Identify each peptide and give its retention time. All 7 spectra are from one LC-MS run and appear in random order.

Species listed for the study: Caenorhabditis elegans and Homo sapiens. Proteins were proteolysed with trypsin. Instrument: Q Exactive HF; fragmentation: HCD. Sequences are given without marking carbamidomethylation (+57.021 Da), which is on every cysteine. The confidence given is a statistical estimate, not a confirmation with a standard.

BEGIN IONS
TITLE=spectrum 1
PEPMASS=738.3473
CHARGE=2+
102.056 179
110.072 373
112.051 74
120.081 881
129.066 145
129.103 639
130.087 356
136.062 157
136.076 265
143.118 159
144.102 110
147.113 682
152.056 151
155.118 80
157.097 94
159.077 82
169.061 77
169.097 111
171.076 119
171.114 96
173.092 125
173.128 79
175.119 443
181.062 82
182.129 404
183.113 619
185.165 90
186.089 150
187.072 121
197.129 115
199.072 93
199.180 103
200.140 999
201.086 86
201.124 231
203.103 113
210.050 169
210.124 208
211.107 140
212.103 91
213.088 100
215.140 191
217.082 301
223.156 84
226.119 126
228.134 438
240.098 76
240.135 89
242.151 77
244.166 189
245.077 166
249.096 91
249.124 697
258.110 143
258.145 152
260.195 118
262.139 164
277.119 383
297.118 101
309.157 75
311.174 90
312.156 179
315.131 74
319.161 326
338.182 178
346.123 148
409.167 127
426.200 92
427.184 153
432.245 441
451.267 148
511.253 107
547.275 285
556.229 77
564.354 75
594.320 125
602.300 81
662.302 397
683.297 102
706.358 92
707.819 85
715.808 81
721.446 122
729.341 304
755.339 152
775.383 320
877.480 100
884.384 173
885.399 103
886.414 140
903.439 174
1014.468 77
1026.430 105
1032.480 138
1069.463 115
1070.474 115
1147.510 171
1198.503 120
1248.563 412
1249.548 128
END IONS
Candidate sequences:
1. QVTDEQIDDLGDK | 99%
Peak annotations: 102.056: imm(E), 129.103: y1-H2O, 130.087: y1-NH3, 147.113: y1, 200.140: a2, 210.124: b2-H2O, 211.107: b2-NH3, 228.134: b2, 262.139: y2, 311.174: b3-H2O, 312.156: b3-NH3, 319.161: y3, 346.123: internal-TDE, 426.200: b4-H2O, 427.184: b4-NH3, 432.245: y4, 547.275: y5, 556.229: b5-NH3, 662.302: y6, 683.297: b6-H2O, 729.341: p-H2O²⁺, 775.383: y7, 886.414: y8-NH3, 903.439: y8, 1014.468: y9-H2O, 1026.430: b9-H2O, 1032.480: y9, 1147.510: y10, 1248.563: y11
RT (min): 67.5

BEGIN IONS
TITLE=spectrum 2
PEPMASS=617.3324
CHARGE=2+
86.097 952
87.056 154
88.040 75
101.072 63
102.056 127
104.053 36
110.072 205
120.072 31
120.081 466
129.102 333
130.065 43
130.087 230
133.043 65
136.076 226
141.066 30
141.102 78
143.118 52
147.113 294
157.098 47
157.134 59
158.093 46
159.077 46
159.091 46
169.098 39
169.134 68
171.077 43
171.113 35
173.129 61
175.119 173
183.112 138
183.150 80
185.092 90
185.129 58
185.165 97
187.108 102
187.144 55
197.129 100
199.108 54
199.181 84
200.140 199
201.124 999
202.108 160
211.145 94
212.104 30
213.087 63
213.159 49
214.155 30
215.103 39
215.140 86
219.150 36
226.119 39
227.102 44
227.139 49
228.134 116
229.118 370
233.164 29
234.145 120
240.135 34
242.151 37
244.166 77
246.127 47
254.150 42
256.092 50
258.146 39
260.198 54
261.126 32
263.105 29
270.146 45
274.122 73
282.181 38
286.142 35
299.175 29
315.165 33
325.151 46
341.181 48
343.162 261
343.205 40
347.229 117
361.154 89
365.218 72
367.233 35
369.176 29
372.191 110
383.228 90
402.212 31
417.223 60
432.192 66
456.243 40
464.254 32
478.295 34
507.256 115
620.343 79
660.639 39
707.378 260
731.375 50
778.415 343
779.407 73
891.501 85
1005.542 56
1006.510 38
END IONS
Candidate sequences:
1. DLNLASLCISK | 99%
Peak annotations: 86.097: imm(L/I), 87.056: imm(N), 88.040: a1, 129.102: y1-H2O, 130.087: y1-NH3, 133.043: imm(C(cam)), 141.066: internal-AS-H2O, 147.113: y1, 157.134: internal-LA-CO, 159.077: internal-AS, 185.129: internal-LA, 200.140: internal-LN-CO, 201.124: a2, 228.134: internal-LN, 229.118: b2, 234.145: y2, 246.127: internal-LC-CO, 274.122: internal-LC, 299.175: internal-NLA, 315.165: a3, 325.151: b3-H2O, 343.162: b3, 347.229: y3, 361.154: internal-SLC, 432.192: internal-ASLC, 456.243: b4, 507.256: y4, 620.343: y5, 707.378: y6, 778.415: y7, 891.501: y8, 1005.542: y9
RT (min): 128.6

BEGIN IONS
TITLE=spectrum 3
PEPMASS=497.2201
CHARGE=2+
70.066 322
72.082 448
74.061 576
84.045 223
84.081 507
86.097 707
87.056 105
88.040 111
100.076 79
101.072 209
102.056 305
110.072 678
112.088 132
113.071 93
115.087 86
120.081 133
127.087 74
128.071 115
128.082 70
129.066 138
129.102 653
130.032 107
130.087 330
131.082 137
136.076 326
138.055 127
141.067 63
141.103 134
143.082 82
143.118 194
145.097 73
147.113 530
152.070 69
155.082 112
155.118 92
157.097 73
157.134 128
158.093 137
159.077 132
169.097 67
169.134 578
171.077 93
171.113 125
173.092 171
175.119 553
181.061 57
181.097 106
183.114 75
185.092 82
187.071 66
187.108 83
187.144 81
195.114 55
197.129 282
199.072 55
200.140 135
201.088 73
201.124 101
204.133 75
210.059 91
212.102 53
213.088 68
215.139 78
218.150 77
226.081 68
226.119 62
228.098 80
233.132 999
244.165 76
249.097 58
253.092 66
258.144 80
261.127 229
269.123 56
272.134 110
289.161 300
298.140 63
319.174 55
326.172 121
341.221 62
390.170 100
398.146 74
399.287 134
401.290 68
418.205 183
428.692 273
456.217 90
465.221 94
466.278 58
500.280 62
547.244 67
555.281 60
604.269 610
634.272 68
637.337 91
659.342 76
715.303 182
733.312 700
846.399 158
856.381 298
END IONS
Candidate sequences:
1. M(ox)LEGEENR | 99%
Peak annotations: 84.045: imm(E-H2O), 86.097: imm(L/I), 87.056: imm(N), 102.056: imm(E), 112.088: imm(R-NH3), 158.093: y1-NH3, 175.119: y1, 197.129: b2-CH4SO, 233.132: a2, 261.127: b2, 272.134: y2-NH3, 289.161: y2, 326.172: b3-CH4SO, 390.170: b3, 418.205: y3, 465.221: p-CH4SO²⁺, 547.244: y4, 604.269: y5, 715.303: y6-H2O, 733.312: y6, 846.399: y7
RT (min): 14.0

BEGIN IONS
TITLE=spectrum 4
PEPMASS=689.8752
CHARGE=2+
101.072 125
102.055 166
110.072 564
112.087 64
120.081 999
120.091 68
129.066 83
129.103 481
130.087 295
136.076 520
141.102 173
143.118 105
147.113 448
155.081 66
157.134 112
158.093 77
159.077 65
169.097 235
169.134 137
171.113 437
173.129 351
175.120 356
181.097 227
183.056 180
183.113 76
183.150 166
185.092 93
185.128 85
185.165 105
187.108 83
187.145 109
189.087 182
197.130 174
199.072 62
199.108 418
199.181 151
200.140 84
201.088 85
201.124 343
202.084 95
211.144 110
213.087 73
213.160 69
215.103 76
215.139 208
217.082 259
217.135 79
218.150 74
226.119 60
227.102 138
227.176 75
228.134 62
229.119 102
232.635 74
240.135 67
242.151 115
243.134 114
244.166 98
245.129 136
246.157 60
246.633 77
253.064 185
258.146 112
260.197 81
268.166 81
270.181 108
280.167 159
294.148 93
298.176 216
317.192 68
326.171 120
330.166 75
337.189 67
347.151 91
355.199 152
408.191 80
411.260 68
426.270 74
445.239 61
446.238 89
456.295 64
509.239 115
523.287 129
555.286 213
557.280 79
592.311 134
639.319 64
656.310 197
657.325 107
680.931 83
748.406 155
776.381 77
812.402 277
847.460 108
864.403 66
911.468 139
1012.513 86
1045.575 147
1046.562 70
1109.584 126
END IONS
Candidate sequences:
1. LGVPTVGVFTNM(ox)K | 99%
Peak annotations: 120.081: imm(F), 129.103: y1-H2O, 130.087: y1-NH3, 143.118: a2, 147.113: y1, 171.113: b2, 240.135: internal-TVG-H2O, 258.146: internal-TVG, 270.181: b3, 280.167: internal-VPT-H2O, 294.148: y2, 298.176: internal-VPT, 355.199: internal-GVPT, 408.191: y3, 445.239: y4-CH4SO, 509.239: y4, 523.287: y10-CH4SO²⁺, 555.286: y10²⁺, 592.311: y5-CH4SO, 656.310: y5, 812.402: y7, 911.468: y8, 1012.513: y9, 1045.575: y10-CH4SO
RT (min): 120.5

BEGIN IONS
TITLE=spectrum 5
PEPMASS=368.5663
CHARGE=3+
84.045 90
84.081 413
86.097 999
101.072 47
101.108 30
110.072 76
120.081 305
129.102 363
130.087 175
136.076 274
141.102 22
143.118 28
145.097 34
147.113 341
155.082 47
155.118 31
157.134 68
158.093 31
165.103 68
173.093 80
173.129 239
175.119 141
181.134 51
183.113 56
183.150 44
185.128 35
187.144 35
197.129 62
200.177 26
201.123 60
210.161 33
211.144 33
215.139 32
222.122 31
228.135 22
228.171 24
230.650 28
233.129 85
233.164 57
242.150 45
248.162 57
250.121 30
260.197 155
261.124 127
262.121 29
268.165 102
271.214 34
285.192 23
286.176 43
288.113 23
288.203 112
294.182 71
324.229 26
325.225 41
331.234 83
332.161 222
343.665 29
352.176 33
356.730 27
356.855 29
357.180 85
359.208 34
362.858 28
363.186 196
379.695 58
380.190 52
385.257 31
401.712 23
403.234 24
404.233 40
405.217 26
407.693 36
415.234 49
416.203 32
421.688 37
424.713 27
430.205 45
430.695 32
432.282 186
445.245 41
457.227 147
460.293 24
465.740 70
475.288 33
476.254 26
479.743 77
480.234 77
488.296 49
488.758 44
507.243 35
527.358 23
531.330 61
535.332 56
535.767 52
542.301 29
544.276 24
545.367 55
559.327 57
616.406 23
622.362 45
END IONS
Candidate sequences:
1. KVPYALTAIK | 99%
Peak annotations: 84.081: imm(K-NH3), 86.097: imm(L/I), 101.108: a1, 129.102: y1-H2O, 130.087: y1-NH3, 136.076: imm(Y), 147.113: y1, 200.177: a2, 210.161: b2-H2O, 211.144: b2-NH3, 228.171: b2, 260.197: y2, 268.165: internal-ALT-H2O, 286.176: internal-ALT, 325.225: b3, 331.234: y3, 332.161: internal-PYA, 432.282: y4, 445.245: internal-PYAL, 527.358: y5-H2O, 531.330: a5, 542.301: b5-NH3, 545.367: y5, 559.327: b5, 616.406: y6
RT (min): 77.2

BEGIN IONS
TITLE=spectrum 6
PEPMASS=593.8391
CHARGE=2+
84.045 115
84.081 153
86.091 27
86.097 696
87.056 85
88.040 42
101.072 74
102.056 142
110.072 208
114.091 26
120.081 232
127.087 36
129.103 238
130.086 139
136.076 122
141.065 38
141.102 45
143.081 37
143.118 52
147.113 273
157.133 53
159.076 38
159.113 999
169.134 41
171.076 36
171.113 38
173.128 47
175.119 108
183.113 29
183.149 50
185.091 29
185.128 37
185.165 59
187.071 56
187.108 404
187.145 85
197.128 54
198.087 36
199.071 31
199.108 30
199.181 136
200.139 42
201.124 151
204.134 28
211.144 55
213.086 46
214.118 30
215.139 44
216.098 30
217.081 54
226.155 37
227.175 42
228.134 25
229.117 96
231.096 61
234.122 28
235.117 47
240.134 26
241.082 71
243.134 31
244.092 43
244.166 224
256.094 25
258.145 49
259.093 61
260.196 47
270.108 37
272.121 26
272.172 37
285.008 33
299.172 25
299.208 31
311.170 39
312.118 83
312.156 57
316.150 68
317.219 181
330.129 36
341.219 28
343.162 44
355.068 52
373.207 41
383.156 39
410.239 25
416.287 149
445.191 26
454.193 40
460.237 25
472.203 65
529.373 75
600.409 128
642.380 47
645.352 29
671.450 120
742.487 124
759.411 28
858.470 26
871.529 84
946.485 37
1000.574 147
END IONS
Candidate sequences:
1. SVEEAAAIVGLK | 99%
Peak annotations: 84.045: imm(E-H2O), 84.081: imm(K-NH3), 86.097: imm(L/I), 102.056: imm(E), 129.103: y1-H2O, 130.086: y1-NH3, 143.081: internal-AA, 143.118: internal-GL-CO, 147.113: y1, 157.133: internal-AI-CO, 159.113: a2, 171.113: internal-GL, 185.128: internal-AI, 187.108: b2, 201.124: internal-VE-CO, 214.118: internal-AAA, 229.117: internal-VE, 231.096: internal-EE-CO, 241.082: internal-EE-H2O, 259.093: internal-EE, 260.196: y2, 299.208: y3-H2O, 312.118: internal-EEA-H2O, 316.150: b3, 317.219: y3, 330.129: internal-EEA, 341.219: internal-AIVG, 343.162: internal-EAAA, 416.287: y4, 445.191: b4, 529.373: y5, 600.409: y6, 671.450: y7, 742.487: y8, 871.529: y9, 1000.574: y10
RT (min): 107.7

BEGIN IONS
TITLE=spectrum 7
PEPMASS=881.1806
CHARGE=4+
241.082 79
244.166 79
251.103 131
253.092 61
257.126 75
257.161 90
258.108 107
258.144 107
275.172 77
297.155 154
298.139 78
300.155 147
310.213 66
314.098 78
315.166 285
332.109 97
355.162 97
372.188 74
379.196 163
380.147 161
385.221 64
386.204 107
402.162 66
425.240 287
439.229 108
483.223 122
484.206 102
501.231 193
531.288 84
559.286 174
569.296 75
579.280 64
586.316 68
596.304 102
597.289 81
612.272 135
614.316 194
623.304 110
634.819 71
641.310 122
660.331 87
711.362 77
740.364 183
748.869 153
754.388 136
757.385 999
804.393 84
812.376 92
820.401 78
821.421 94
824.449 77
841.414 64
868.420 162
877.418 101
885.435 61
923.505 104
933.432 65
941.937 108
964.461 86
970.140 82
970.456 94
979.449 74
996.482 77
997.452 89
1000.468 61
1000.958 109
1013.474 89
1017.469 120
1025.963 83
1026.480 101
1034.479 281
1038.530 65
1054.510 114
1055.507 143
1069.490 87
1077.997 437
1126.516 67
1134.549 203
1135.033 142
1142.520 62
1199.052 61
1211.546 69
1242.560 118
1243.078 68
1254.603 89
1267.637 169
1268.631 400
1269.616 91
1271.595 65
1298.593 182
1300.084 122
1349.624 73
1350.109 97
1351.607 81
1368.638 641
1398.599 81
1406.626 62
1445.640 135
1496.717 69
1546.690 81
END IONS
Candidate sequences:
1. NSLGELPLVDSELSGQEEQKPEEQQPEQQQK | 99%
Peak annotations: 257.126: internal-QQ, 257.161: y2-H2O, 258.108: internal-QE, 258.144: y2-NH3, 275.172: y2, 297.155: b3-H2O, 298.139: b3-NH3, 300.155: internal-LGE, 310.213: internal-PLV, 314.098: internal-DSE-H2O, 315.166: b3, 332.109: internal-DSE, 355.162: b4-NH3, 372.188: b4, 379.196: y6²⁺, 385.221: y3-H2O, 386.204: y3-NH3, 402.162: internal-SGQE, 425.240: internal-PLVD, 483.223: b5-H2O, 484.206: b5-NH3, 501.231: b5, 531.288: y4, 586.316: a6, 596.304: b6-H2O, 597.289: b6-NH3, 614.316: b6, 641.310: internal-PLVDSE, 660.331: y5, 711.362: b7, 740.364: y6-NH3, 748.869: y12²⁺, 757.385: y6, 804.393: y13-NH3²⁺, 824.449: b8, 868.420: y7-NH3, 877.418: y14²⁺, 885.435: y7, 923.505: b9, 933.432: y15-NH3²⁺, 941.937: y15²⁺, 970.140: y25³⁺, 996.482: y8-NH3, 997.452: y16-NH3²⁺, 1025.963: y17-NH3²⁺, 1034.479: y17²⁺, 1038.530: b10, 1069.490: y18-NH3²⁺, 1077.997: y18²⁺, 1134.549: y19²⁺, 1199.052: y20²⁺, 1242.560: y21²⁺, 1254.603: b12, 1271.595: y10, 1300.084: y22²⁺, 1349.624: y23²⁺, 1351.607: y11-NH3, 1368.638: y11, 1496.717: y12
RT (min): 122.6